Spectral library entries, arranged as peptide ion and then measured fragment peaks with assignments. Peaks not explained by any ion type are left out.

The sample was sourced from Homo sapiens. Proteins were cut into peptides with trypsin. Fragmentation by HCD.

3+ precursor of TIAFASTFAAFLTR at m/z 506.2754
120.081	100	F immonium
158.091	3	y1-17
175.119	16	y1
187.144	93	a2
191.118	35	internal-AF-28
215.138	21	b2
219.113	33	internal-AF
259.141	5	y2-17
276.165	23	y2
286.175	4	b3
290.148	11	internal-AFA
372.222	2	y3-17
389.249	29	y3
433.246	3	b4
486.269	10	b5-18
504.281	4	b5
536.318	58	y4
607.356	56	y5
678.393	45	y6
825.464	5	y7
Reliability: very strong